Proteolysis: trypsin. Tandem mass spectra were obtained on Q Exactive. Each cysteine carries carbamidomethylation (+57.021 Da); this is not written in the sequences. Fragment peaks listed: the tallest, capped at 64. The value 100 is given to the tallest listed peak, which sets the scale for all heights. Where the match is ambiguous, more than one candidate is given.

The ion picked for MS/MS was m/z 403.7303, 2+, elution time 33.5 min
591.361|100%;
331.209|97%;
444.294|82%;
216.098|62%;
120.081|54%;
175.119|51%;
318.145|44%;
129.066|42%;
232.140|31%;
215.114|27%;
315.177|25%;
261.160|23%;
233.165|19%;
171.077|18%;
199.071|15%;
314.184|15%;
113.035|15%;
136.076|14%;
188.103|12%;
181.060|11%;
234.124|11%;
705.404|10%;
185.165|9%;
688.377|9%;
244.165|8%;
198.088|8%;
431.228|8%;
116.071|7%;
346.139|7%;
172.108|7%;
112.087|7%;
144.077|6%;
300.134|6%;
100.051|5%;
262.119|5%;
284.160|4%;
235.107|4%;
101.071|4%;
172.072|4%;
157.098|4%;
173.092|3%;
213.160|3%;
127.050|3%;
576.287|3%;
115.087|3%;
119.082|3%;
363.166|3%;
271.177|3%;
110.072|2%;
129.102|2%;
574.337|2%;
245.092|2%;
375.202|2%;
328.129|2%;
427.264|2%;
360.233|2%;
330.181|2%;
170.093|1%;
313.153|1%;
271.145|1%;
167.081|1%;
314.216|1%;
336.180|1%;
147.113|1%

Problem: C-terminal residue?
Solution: Arginine, i.e. R.

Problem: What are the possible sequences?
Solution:
1. TNFLVGR - 99%

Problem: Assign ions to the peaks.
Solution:
- imm. R-NH3, 112.087
- imm. F, 120.081
- int. VG-CO, 129.102
- int. VG, 157.098
- y1, 175.119
- int. LV-CO, 185.165
- a2, 188.103
- b2-H2O, 198.088
- b2-NH3, 199.071
- int. LV, 213.160
- y2-NH3, 215.114
- b2, 216.098
- y2, 232.140
- int. FL-CO, 233.165
- int. NF-CO, 234.124
- int. FL, 261.160
- int. NF, 262.119
- y3-NH3, 314.184
- y3, 331.209
- b3-NH3, 346.139
- b3, 363.166
- int. NFL, 375.202
- y4-NH3, 427.264
- y4, 444.294
- y5-NH3, 574.337
- y5, 591.361
- y6-NH3, 688.377
- y6, 705.404

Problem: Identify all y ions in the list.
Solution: y1, y2, y3, y4, y5 and y6.

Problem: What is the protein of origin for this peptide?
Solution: Sulfide dehydrogenase (Flavoprotein) subunit SudA (SAMN04487977_1126, A0A1H9JAI5, Treponema bryantii), residues 238 to 244 (shared; other genes: 3).

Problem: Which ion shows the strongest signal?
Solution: The peak at m/z 591.361 is y5: the last 5 residues (FLVGR), charge 1+.